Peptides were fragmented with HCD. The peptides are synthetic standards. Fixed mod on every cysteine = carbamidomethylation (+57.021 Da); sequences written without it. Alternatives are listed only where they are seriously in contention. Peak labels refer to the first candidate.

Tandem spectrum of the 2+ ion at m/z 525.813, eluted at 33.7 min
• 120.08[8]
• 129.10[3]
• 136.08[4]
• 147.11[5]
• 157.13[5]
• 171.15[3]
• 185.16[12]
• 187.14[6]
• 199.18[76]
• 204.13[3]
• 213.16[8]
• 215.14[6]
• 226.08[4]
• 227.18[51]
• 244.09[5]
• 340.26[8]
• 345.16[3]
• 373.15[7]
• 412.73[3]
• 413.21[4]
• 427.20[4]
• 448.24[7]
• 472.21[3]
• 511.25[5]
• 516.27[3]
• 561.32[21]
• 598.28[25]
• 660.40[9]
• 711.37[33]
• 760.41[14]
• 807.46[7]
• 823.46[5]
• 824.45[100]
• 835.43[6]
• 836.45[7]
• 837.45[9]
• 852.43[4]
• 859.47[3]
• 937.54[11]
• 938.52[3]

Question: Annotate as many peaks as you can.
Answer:
ion	m/z
y1-H2O	129.10
imm. Y	136.08
y1	147.11
a2	199.18
b2	227.18
b3	340.26
y7²⁺	412.73
y4	511.25
y5	598.28
y6	711.37
y7	824.45
y8	937.54

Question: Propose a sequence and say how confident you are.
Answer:
  IIIISNYSK 99%

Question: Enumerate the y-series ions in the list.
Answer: y1, y4, y5, y6, y7 and y8.

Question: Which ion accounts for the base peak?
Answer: m/z 824.45 is identified as y7, representing the last 7 residues (IISNYSK), charge 1+.